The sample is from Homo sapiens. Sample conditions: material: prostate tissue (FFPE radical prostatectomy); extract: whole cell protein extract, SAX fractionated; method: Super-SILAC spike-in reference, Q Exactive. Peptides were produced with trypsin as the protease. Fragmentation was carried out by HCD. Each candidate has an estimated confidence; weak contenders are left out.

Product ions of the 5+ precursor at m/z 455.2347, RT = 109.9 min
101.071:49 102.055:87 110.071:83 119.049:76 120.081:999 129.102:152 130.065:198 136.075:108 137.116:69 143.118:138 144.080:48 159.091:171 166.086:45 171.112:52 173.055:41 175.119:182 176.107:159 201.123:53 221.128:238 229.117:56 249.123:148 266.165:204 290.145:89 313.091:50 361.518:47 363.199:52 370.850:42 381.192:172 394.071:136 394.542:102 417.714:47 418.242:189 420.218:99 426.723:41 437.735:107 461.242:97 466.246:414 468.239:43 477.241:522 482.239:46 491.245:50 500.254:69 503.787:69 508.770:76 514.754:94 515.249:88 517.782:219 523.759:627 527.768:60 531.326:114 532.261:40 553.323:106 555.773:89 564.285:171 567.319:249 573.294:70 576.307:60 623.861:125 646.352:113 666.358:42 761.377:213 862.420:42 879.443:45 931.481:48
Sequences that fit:
* FTGIKHEWQVN(deam)GLDDIKDR - confident
Mods: deamidation on N11
Elemental formula: C101H154N28O32
Calculated monoisotopic mass: 2271.1284 Da
Precursor mass error: +3.8 ppm
Share of listed intensity explained: 61%
Protein match: Cofilin-2 (CFL2, Q9Y281)
Location: 128-146
Organism: Homo sapiens
Neutral mass: 2271.137 Da
Residues whose order the peaks leave open: F1-T2, G3-W8
Matched peaks:
* 101.071 = immonium Q
* 102.055 = immonium E
* 110.071 = immonium H
* 120.081 = immonium F
* 143.118 = GI-CO internal
* 159.091 = immonium W
* 171.112 = GI internal
* 173.055 = N(deam)G internal
* 175.119 = y1
* 201.123 = LD-CO internal
* 221.128 = a2
* 229.117 = LD internal
* 249.123 = b2
* 266.165 = y4 2+
* 290.145 = y2
* 381.192 = y6 2+
* 418.242 = y3
* 437.735 = y7 2+
* 466.246 = y8 2+
* 491.245 = b8-H2O 2+
* 500.254 = b8 2+
* 514.754 = y9-H2O 2+
* 515.249 = y9-NH3 2+
* 523.759 = y9 2+
* 531.326 = y4
* 555.773 = b9-NH3 2+
* 564.285 = b9 2+
* 573.294 = y10 2+
* 646.352 = y5
* 761.377 = y6
* 931.481 = y8